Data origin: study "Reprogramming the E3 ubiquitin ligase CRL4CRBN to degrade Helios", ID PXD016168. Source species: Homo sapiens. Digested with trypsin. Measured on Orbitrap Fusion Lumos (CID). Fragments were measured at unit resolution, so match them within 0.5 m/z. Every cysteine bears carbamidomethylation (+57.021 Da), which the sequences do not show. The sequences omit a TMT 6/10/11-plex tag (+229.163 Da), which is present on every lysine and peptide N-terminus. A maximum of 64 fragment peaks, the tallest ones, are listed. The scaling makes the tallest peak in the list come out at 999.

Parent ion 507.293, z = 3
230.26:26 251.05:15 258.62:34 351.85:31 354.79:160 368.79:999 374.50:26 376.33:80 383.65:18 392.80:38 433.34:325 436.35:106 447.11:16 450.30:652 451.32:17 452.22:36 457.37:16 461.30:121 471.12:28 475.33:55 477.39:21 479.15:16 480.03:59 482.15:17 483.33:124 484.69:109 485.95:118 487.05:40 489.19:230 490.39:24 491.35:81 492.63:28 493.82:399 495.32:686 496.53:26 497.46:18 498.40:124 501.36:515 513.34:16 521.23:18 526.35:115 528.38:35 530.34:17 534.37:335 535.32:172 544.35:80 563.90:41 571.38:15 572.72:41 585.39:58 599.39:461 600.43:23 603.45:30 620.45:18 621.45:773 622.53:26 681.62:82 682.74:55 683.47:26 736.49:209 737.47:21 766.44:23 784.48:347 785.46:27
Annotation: 376.33: y1; 433.34: y2; 534.37: y3; 621.45: y4; 784.48: y5; 392.80: y5(2+); 461.30: y6(2+); 457.37: b2; 528.38: b3; 599.39: b4; 736.49: b5; 368.79: b5(2+); 450.30: b6(2+); 493.82: b7(2+); 544.35: b8(2+); 603.45: y4-18; 766.44: y5-18; 501.36: precursor-18(3+); 600.43: b4 13C; 622.53: y4 13C; 737.47: b5 13C; 785.46: y5 13C
Peptide matches:
#1 LNAAHYSTGK: confident
Explained intensity: 65%
Bond coverage: 8 of 9
From protein: RING-type E3 ubiquitin-protein ligase PPIL2 (PPIL2, Q13356)
Position in protein: 236-245